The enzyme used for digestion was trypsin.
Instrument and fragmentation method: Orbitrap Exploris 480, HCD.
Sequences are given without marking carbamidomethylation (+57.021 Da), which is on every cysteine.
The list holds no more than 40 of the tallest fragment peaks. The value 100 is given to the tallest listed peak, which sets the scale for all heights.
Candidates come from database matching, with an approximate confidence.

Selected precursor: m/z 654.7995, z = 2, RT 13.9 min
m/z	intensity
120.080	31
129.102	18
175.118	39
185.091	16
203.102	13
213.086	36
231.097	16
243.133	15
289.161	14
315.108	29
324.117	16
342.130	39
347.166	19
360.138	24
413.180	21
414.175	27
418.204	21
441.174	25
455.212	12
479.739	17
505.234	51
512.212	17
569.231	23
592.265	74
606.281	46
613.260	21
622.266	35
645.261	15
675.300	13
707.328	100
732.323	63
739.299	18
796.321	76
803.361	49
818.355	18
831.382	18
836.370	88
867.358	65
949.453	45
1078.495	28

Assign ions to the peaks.
175.118 → y1
289.161 → y2
418.204 → y3
505.234 → y4
606.281 → y5
707.328 → y6
836.370 → y7
949.453 → y8
1078.495 → y9
231.097 → b2
360.138 → b3
818.355 → y7-H2O
213.086 → b2-H2O
342.130 → b3-H2O
455.212 → b4-H2O
203.102 → a2
243.133 → int(EL)

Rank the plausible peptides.
ETELETTSENR (confidence 99%)